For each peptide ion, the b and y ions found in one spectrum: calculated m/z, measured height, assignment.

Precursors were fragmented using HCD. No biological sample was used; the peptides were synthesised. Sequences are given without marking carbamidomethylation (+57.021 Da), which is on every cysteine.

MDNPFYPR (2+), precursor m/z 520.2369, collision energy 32
	679.356 | 100 [y5]
	247.075 | 41 [b2]
	340.182 | 39 [y5++]
	272.172 | 38 [y2]
	793.399 | 33 [y6]
	908.426 | 32 [y7]
	435.235 | 31 [y3]
	582.303 | 26 [y4]
	361.118 | 12 [b3]
	175.119 | 12 [y1]
	397.203 | 4 [y6++]
	458.170 | 2 [b4]
	291.655 | 1 [y4++]
	605.239 | 1 [b5]
	768.302 | 1 [b6]

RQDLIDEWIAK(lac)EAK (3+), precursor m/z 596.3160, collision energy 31
	618.346 | 100 [y5]
	870.432 | 85 [b7]
	731.430 | 72 [y6]
	147.113 | 43 [y1]
	400.194 | 39 [b3]
	626.362 | 37 [b5]
	741.389 | 36 [b6]
	513.278 | 36 [b4]
	547.309 | 33 [y4]
	218.150 | 27 [y2]
	1056.511 | 24 [b8]
	371.198 | 20 [b6++]
	257.143 | 18 [b4++]
	585.301 | 15 [b9++]
	347.193 | 15 [y3]
	366.219 | 14 [y6++]
	1161.579 | 10 [y9]
	1046.552 | 8 [y8]
	917.509 | 5 [y7]
	313.685 | 2 [b5++]

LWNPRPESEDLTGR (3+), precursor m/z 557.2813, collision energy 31
	685.837 | 100 [y12++]
	628.815 | 45 [y11++]
	778.876 | 28 [y13++]
	300.171 | 14 [b2]
	175.119 | 13 [y1]
	446.272 | 11 [y4]
	1003.469 | 7 [y9]
	561.299 | 4 [y5]
	777.374 | 3 [y7]
	414.214 | 3 [b3]
	333.188 | 3 [y3]
	580.289 | 2 [y10++]
	232.140 | 1 [y2]
	1224.564 | 1 [b10]
	334.187 | 1 [b5++]
	893.463 | 1 [b7]
	906.416 | 1 [y8]
	281.153 | 1 [y5++]
	555.272 | 1 [b9++]

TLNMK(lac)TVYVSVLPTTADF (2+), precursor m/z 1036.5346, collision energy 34
	651.298 | 100 [y6]
	281.113 | 34 [y2]
	764.383 | 34 [y7]
	329.182 | 27 [b3]
	660.339 | 19 [b5]
	215.139 | 16 [b2]
	1023.518 | 16 [b8]
	860.455 | 15 [b7]
	460.222 | 11 [b4]
	761.386 | 10 [b6]
	166.086 | 9 [y1]
	453.198 | 7 [y4]
	1122.586 | 6 [b9]
	554.246 | 4 [y5]

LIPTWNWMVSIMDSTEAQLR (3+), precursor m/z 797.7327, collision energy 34
	919.448 | 100 [y8]
	1050.488 | 36 [y9]
	175.119 | 31 [y1]
	227.175 | 11 [b2]
	1163.573 | 8 [y10]
	1250.604 | 7 [y11]
	288.203 | 6 [y2]
	1228.618 | 4 [b10]

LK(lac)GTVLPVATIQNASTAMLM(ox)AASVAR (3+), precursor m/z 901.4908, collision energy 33
	684.429 | 100 [b6]
	175.119 | 88 [y1]
	432.257 | 64 [y4]
	1224.608 | 63 [y12]
	246.156 | 62 [y2]
	314.207 | 54 [b2]
	391.245 | 52 [b7++]
	1537.746 | 41 [y15]
	1036.528 | 41 [y10]
	345.224 | 40 [y3]
	574.331 | 40 [y6]
	965.491 | 37 [y9]
	1052.635 | 35 [b10]
	721.366 | 33 [y7]
	834.450 | 32 [y8]
	571.345 | 30 [b5]
	503.294 | 24 [y5]
	1166.622 | 22 [y23++]
	371.229 | 22 [b3]
	1409.688 | 22 [y14]
	472.277 | 22 [b4]
	1295.645 | 21 [y13]
	1137.575 | 19 [y11]
	476.297 | 19 [b9++]

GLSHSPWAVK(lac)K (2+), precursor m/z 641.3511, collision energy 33
	347.229 | 100 [y2]
	800.466 | 80 [y6]
	482.236 | 73 [b5]
	887.499 | 52 [y7]
	147.113 | 46 [y1]
	935.473 | 35 [b9]
	836.405 | 30 [b8]
	446.297 | 29 [y3]
	171.113 | 24 [b2]
	556.298 | 22 [y9++]
	517.334 | 22 [y4]
	395.204 | 20 [b4]
	512.782 | 19 [y8++]
	1111.589 | 18 [y9]
	258.145 | 17 [b3]
	1135.589 | 13 [b10]
	1024.557 | 12 [y8]

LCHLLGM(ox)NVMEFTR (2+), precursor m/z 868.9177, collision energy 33
	175.119 | 100 [y1]
	1100.486 | 86 [y9]
	1213.570 | 80 [y10]
	732.360 | 63 [y12++]
	896.429 | 30 [y7]
	683.318 | 30 [y5]
	1326.654 | 29 [y11]
	1043.465 | 24 [y8]
	694.370 | 23 [b6]
	423.235 | 22 [y3]